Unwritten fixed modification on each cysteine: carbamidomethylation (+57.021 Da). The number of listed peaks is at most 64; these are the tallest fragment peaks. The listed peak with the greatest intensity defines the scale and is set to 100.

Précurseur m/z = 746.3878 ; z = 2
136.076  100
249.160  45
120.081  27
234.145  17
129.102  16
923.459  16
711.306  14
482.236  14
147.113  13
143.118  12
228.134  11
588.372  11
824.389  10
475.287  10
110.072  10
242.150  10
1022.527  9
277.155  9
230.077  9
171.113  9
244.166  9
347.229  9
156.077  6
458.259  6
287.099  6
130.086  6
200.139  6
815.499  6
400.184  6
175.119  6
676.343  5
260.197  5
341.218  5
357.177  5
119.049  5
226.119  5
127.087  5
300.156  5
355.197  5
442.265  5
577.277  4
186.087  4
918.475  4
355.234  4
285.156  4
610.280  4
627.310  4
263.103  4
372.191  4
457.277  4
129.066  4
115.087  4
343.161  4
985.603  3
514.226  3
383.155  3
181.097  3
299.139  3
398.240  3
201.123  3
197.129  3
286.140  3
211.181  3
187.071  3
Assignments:
* 175.119 = y1 +R
* 482.236 = y4 +GSY
* 711.306 = y7 +GGD
* 824.389 = y8 +I
* 923.459 = y9 +V
* 1022.527 = y10 +V
* 171.113 = b2 +GI
* 300.156 = b3 +E
* 357.177 = b4 +G
* 143.118 = a2
* 228.134 = internal-IGG
* 230.077 = internal-GGD
* 287.099 = internal-GGDG
* 343.161 = internal-IGGD
* 136.076 = immonium Y
Candidates, best first: {"GIEGLVVIGGDGSYR": "fairly confident, 90%"}
Modifications: none
Formula: C65H106N18O22
Error: -7.9 ppm
Intensity explained: 40%
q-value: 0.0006
Species: Staphylococcus aureus
Observed mass: 1490.761 Da
Residues the ladder does not order: G1-I2, G9-D11, G12-Y14

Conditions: Taxon: Staphylococcus aureus. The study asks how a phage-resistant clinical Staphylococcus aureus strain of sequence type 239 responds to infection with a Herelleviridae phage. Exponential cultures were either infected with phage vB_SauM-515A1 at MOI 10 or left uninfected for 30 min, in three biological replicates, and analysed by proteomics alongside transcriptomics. Conditions of this sample: strain: SA191REV (sequence type 239); material: cells; medium: LB. The digest was prepared with trypsin. The peptides were measured on Q Exactive HF.